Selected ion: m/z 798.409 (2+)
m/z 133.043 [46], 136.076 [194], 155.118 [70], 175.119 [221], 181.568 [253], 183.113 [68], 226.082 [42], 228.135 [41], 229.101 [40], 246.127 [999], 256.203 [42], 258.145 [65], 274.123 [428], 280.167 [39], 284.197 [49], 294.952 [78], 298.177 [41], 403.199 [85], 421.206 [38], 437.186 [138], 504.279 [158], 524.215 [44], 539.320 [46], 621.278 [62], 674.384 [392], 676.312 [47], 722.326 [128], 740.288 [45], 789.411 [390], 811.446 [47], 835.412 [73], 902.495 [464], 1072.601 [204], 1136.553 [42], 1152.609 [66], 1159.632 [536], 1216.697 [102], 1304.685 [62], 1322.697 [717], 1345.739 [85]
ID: C[Carbamidomethyl]IYSK[Acetyl]LDGLSLER
Estimated confidence: 99%
Modified residues: carbamidomethylation on C1 and acetylation on K5
Formula: C69H114N18O23S
Intensity explained: 80%
Bonds covered: 8 of 12
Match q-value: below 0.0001
Protein: U3 small nucleolar RNA-associated protein 25 (UTP25, P40498)
Taxon: Saccharomyces cerevisiae
Precursor neutral mass: 1594.803 Da
Order taken from the database: C1-I2, G8-L9, S10-E12
What each peak is: a2 = 246.127, y11 = 1322.697, y10 = 1159.632, y8 = 902.495, b2 = 274.123, y6 = 674.384, y7 = 789.411, y1 = 175.119, y9 = 1072.601, imm. Y = 136.076, y4 = 504.279, b3 = 437.186, int YSK[Acetyl]-H2O = 403.199, int SK[Acetyl] = 258.145, y11-H2O = 1304.685, int K[Acetyl]L = 284.197, b5-H2O = 676.312, a1 = 133.043, b4 = 524.215, int K[Acetyl]L-CO = 256.203, int YSK[Acetyl] = 421.206

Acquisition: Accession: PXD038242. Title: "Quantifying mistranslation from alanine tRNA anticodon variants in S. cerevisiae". The biological material was derived from Saccharomyces cerevisiae. Sample conditions: material: cells; medium: medium lacking leucine and uracil. The digest was prepared with trypsin. Mass spectrometer: Orbitrap Eclipse. Fragmentation method: HCD.